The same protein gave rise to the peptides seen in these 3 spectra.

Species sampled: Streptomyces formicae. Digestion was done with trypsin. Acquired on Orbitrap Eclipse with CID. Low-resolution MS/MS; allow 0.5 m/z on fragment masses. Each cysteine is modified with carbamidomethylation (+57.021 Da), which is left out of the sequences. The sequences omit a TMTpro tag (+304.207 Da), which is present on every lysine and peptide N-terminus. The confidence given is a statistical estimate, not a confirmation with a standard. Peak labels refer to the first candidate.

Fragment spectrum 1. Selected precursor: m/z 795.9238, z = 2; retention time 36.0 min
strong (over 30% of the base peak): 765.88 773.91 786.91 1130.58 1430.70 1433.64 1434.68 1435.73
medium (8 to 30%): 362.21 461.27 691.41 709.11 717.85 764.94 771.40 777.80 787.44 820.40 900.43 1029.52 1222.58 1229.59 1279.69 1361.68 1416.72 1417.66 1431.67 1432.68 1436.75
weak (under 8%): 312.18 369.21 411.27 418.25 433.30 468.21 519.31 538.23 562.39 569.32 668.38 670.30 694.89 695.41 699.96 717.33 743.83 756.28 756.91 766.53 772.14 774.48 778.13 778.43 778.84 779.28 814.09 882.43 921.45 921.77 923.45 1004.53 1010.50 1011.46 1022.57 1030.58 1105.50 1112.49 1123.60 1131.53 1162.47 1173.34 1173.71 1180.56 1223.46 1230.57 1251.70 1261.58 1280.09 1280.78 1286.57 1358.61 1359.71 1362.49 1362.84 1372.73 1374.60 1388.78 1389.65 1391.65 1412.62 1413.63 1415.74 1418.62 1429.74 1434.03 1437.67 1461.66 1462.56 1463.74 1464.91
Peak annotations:
mz,ion
786.91,precursor-H2O^2+
1130.58,y10
1416.72,b11
1279.69,b10
900.43,y8
691.41,b4
771.40,y7
461.27,b2
820.40,b5
709.11,b11^2+
1229.59,y11
362.21,b1
1417.66,b11 isotope
1029.52,y9
562.39,b3
1131.53,y10 isotope
433.30,a2
1180.56,b9
1261.58,b10-H2O
1022.57,b7
670.30,y6
468.21,y4
1105.50,b8-H2O
569.32,y5
921.45,b6
1251.70,a10
882.43,y8-H2O
1030.58,y9 isotope
1004.53,b7-H2O
1123.60,b8
1230.57,y11 isotope
312.18,y2
411.27,y3
First choice: GVTEETTTGVHR
Posterior probability: 99%
Next best: none

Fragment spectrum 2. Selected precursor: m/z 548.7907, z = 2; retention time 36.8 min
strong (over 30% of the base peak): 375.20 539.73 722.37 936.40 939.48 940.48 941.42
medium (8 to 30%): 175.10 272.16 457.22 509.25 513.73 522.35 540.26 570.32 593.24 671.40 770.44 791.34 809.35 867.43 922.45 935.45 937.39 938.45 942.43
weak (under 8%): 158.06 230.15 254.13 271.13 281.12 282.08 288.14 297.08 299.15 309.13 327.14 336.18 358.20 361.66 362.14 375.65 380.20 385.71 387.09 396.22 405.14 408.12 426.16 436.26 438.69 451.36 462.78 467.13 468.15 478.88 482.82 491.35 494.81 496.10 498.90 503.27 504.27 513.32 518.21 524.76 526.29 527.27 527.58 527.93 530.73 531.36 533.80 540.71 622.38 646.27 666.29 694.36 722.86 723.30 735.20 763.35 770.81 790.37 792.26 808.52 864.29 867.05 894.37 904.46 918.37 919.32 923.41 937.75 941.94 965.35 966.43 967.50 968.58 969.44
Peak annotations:
mz,ion
722.37,b4
539.73,precursor-H2O^2+
375.20,y3
922.45,b6
809.35,b5
522.35,b2
175.10,y1
791.34,b5-H2O
593.24,b3
358.20,y3-NH3
904.46,b6-H2O
923.41,b6 isotope
792.26,b5-H2O isotope
362.14,b1
271.13,y2-NH3
694.36,a4
288.14,y2
First choice: GCAESLR
Posterior probability: 99%
Next best: none

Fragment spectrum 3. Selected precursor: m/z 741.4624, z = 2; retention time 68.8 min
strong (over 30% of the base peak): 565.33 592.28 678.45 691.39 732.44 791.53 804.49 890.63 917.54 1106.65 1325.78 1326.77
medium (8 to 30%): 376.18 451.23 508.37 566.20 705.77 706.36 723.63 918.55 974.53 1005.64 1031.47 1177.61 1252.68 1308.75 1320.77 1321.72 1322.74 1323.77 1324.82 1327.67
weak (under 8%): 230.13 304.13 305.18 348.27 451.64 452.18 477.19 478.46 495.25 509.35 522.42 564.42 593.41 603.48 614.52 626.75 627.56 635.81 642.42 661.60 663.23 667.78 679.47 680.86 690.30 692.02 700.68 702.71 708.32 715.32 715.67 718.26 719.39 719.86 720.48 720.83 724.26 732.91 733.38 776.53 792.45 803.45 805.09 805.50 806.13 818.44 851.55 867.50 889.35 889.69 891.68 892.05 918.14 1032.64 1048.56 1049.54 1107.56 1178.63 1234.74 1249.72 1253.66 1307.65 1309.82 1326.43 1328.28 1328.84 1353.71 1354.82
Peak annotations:
mz,ion
565.33,y3
917.54,b6
804.49,b5
592.28,b3
890.63,y6
678.45,y4
791.53,y5
732.44,precursor-H2O^2+
691.39,b4
1106.65,y8
508.37,y2
974.53,b7
451.23,y1
376.18,b1
1031.47,b8
566.20,y3 isotope
1005.64,y7
679.47,y4 isotope
477.19,b2
348.27,a1
593.41,b3 isotope
891.68,y6 isotope
1107.56,y8 isotope
792.45,y5 isotope
1032.64,b8 isotope
509.35,y2 isotope
First choice: ATDVLIGGK
Posterior probability: 99%
Next best: none

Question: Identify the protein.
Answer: Adenosylhomocysteinase (ahcY, A0ABY3WS63).

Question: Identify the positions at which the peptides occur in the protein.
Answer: GVTEETTTGVHR (204-215), ATDVLIGGK (258-266), GCAESLR (279-285).

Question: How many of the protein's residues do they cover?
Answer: Of the 485 residues in the protein, the peptides cover 28, or 6%.